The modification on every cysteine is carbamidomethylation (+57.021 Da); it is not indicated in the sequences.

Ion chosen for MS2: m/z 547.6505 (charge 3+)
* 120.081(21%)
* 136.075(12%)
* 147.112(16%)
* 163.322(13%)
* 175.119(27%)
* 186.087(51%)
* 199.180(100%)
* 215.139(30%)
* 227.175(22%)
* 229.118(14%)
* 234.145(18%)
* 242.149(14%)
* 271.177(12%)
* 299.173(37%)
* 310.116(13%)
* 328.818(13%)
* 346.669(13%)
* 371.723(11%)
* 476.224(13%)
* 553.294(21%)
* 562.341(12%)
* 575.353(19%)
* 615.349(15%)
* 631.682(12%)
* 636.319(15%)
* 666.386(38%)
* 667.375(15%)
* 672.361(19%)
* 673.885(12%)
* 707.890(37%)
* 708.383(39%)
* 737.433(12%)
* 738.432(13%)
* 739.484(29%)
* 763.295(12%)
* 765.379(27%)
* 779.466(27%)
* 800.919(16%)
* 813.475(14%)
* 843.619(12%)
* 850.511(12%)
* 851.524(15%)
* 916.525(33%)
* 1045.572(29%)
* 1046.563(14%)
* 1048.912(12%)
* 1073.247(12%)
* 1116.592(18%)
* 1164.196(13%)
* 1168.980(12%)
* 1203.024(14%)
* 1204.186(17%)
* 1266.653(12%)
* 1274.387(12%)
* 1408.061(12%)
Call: LIANLAEHILFTASK
Chance of being right: 99%
Modifications: none
Elemental formula: C76H125N19O21
Calculated mass: 1639.9297 Da
Precursor mass error: -0.0 ppm
Source protein: Glycerol-3-phosphate acyltransferase 1, mitochondrial (Gpam, Q61586)
Protein positions: 464-478
Protein's organism: Mus musculus
Stretches of unproven order: F11-A13
Ion assignments: immonium F (120.081), y1 (147.112), internal-AN (186.087), a2 (199.180), b2 (227.175), y2 (234.145), internal-IAN (299.173), y5 (553.294), y11²⁺ (615.349), y6 (666.386), y12²⁺ (672.361), y13²⁺ (707.890), b7-NH3 (708.383), y7 (779.466), y8 (916.525), y9 (1045.572), y10 (1116.592)

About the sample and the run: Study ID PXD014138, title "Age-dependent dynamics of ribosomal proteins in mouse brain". The sample analysed here came from Mus musculus. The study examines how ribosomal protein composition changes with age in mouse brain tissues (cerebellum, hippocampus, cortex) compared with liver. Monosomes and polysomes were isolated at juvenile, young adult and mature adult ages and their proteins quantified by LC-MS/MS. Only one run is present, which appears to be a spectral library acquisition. Sample details: strain: CD-1 IGS. Peptides were produced with trypsin as the protease. Mass spectrometer: Orbitrap Fusion.